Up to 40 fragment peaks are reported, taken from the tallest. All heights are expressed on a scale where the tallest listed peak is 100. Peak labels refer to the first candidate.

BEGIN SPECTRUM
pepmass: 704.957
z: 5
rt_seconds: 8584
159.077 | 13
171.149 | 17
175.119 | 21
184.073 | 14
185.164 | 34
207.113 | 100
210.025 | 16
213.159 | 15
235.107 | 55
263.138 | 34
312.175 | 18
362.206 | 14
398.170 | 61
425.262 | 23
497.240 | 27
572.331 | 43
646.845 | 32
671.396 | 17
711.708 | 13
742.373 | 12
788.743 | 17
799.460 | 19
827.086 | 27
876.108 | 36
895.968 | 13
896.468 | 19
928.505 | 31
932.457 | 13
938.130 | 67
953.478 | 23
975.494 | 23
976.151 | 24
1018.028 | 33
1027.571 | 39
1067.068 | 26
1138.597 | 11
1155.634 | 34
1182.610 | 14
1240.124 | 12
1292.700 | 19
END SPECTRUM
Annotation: 175.12: y(1), 312.18: y(2), 425.26: y(3), 572.33: y(4), 671.40: y(5), 799.46: y(6), 928.51: y(7), 1027.57: y(8), 1155.63: y(9), 1292.70: y(10), 646.85: y(10) 2+, 895.97: y(15) 2+, 953.48: y(16) 2+, 1067.07: y(18) 2+, 711.71: y(18) 3+, 975.49: y(25) 3+, 235.11: b(2), 398.17: b(3), 497.24: b(4), 1138.60: y(9)-NH3, 207.11: a(2), 185.16: int(VL-CO), 213.16: int(VL), 263.14: int(YV), 362.21: int(YVV), 896.47: y(15) 2+ M+1
Proposed sequence: SFYVVLGEFDTEVKDGQEAIHQVEQVFIHR selected as M+1, probability 0.80
Observed mass: 3519.749 Da (M+1 peak)

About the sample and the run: The sample was taken from Salmo salar. Recorded for this sample: material: blood plasma. The enzyme used for digestion was trypsin. The mass spectrometer used for acquisition was Q Exactive.